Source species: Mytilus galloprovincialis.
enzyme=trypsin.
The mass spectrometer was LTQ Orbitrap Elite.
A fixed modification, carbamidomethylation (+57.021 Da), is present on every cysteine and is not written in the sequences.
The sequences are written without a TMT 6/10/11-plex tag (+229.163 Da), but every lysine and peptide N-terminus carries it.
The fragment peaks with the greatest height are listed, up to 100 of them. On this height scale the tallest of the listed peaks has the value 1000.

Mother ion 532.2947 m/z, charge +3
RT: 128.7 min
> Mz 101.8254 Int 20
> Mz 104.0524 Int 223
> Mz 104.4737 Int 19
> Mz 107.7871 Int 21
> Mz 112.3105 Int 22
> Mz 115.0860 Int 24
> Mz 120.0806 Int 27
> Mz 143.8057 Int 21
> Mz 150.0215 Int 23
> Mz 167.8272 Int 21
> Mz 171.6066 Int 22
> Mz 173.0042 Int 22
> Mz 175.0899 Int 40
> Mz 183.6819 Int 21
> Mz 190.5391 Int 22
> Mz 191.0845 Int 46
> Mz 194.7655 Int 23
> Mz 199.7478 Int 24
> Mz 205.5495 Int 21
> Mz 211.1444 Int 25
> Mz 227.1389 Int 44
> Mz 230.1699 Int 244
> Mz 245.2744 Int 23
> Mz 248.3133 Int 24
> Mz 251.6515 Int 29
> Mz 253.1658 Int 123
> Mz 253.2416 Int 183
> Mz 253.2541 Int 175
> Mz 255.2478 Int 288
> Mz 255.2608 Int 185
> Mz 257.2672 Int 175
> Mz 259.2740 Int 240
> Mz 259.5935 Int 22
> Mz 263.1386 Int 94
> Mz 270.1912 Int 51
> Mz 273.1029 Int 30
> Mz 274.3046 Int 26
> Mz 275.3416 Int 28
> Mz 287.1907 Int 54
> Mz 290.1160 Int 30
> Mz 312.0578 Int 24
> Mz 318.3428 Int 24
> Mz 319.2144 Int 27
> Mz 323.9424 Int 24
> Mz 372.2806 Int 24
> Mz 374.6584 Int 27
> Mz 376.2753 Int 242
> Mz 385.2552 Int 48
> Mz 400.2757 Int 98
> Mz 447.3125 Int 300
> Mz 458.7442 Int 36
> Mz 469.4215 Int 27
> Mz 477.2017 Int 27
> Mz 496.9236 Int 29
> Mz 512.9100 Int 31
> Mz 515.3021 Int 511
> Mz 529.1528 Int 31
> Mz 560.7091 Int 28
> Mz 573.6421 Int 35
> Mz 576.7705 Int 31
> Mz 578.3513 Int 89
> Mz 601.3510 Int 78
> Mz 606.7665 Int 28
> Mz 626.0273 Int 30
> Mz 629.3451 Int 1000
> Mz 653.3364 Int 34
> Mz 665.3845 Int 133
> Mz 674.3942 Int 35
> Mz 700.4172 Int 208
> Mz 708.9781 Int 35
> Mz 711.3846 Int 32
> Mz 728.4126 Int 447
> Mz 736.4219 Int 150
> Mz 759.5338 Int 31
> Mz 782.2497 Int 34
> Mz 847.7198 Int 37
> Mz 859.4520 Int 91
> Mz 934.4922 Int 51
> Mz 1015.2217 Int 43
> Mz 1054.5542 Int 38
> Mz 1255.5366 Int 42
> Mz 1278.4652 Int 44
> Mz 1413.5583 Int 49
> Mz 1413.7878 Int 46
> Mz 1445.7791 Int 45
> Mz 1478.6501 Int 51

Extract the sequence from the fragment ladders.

The 3+ precursor ion, m/z 532.2947, has neutral mass 1593.862 Da.

y ions in order from the C-terminus, measured from water plus a proton (19.018):
y1 376.2753: +357.2575 = K(+229.16)
y2 447.3125: +71.0372 = A
y3 578.3513: +131.0388 = M
y4 665.3845: +87.0332 = S
y5 736.4219: +71.0374 = A
Spacing between the final y ion and MH+: 858.45 = a gap of unknown composition

Stepping through the b ions from the N-terminus, beginning from a proton (1.007):
b1 287.1907: +286.1834 = G with the terminal +229.16
b2 400.2757: +113.0850 = L/I
b3 515.3021: +115.0264 = D
b4 629.3451: +114.0430 = N
b5 728.4126: +99.0675 = V
b6 859.4520: +131.0394 = M

The peptide assignment is GLDNVMASMAK, for which the calculated mass is 1593.862 Da. The ladders do not distinguish L from I.

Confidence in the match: 99%
Labelled peaks: 104.0524 is Imm-M, 230.1699 is tag ion, 287.1907 is b1, 290.1160 is MAS internal, 372.2806 is a2, 376.2753 is y1, 400.2757 is b2, 447.3125 is y2, 515.3021 is b3, 578.3513 is y3, 601.3510 is a4, 629.3451 is b4, 665.3845 is y4, 700.4172 is a5, 711.3846 is b5-NH3, 728.4126 is b5, 736.4219 is y5, 859.4520 is b6